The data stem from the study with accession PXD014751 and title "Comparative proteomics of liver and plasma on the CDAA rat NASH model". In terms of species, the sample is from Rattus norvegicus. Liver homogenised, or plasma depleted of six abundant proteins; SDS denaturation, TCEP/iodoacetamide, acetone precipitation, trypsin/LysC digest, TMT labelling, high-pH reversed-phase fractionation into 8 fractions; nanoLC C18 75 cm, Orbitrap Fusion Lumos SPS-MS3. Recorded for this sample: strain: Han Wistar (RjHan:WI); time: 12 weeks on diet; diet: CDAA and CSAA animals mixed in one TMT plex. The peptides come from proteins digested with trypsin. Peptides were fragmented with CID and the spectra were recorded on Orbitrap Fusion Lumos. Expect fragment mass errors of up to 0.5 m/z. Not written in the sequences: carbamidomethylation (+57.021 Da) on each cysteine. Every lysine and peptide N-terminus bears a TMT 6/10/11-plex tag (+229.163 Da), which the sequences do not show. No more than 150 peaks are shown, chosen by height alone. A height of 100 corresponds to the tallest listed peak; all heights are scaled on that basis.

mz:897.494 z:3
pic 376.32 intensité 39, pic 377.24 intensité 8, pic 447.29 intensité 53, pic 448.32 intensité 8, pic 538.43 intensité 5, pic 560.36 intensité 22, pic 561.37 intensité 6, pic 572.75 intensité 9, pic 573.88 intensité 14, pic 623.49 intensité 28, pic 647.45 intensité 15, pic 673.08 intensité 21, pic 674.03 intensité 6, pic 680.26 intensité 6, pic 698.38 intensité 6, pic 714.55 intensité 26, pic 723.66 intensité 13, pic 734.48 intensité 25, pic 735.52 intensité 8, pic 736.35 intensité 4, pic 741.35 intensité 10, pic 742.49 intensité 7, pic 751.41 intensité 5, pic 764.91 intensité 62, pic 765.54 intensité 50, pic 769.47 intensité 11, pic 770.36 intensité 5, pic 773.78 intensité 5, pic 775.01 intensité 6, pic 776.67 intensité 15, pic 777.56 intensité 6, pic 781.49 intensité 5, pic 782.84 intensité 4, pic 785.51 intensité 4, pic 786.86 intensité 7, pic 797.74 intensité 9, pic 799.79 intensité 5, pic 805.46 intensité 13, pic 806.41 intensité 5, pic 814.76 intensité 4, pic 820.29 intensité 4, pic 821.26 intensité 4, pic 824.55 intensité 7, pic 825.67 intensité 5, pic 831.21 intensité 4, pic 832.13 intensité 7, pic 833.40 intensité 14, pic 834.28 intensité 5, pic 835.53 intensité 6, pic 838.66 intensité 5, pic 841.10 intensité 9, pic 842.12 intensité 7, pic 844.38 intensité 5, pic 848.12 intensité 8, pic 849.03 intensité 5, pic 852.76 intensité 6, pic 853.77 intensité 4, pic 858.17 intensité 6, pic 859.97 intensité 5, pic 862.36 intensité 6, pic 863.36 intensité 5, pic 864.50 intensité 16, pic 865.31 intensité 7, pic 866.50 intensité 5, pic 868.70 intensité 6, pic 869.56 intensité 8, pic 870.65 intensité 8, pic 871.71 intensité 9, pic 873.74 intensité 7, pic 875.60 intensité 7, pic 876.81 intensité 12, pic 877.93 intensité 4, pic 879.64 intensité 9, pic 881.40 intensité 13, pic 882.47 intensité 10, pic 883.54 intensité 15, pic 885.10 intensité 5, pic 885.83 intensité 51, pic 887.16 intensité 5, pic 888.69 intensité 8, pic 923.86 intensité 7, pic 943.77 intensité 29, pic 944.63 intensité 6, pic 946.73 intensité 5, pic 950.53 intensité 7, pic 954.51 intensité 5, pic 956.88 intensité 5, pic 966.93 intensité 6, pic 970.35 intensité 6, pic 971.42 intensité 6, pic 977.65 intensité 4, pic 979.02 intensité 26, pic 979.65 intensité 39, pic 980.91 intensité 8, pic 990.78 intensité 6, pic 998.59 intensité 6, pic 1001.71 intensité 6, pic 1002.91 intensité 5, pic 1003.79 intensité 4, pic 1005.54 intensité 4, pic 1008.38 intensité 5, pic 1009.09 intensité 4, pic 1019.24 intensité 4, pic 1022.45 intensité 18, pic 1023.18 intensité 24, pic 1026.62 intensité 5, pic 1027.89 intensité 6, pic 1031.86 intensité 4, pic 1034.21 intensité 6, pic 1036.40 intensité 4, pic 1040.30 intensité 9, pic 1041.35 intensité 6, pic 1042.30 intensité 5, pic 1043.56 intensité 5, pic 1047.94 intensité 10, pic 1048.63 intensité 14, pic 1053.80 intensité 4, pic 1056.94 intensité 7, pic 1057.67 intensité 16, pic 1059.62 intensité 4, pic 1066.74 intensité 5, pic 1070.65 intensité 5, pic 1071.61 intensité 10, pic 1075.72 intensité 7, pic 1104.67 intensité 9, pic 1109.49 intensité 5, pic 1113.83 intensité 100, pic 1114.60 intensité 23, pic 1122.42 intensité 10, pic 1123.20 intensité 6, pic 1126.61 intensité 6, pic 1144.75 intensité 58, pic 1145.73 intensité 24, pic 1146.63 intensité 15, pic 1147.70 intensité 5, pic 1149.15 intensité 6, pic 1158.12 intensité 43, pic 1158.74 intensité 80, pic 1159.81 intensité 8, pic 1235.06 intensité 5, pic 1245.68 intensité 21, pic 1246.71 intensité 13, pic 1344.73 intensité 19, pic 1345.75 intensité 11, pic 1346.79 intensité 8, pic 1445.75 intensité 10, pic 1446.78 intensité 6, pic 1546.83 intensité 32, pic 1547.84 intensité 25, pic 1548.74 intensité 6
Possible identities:
  GIGN(deam)GFPMAAVVTTPEIASSLAK - leaning
Assignments: {"376.32": "y1", "447.29": "y2", "560.36": "y3", "647.45": "y4", "734.48": "y5", "805.46": "y6", "1144.75": "y9", "1344.73": "b12", "673.08": "b12++", "1445.75": "b13", "1546.83": "b14", "943.77": "b17++", "979.02": "b18++", "1158.12": "b22++", "764.91": "b14-H2O++", "1113.83": "b21-H2O++", "623.49": "b11++ or y10++", "714.55": "b13-H2O++ or y12-H2O++", "723.66": "y12++ or b13++", "1245.68": "b11 or y10", "377.24": "y1 iso1", "448.32": "y2 iso1", "561.37": "y3 iso1", "735.52": "y5 iso1", "806.41": "y6 iso1", "1145.73": "y9 iso1", "1345.75": "b12 iso1", "1446.78": "b13 iso1", "1547.84": "b14 iso1"}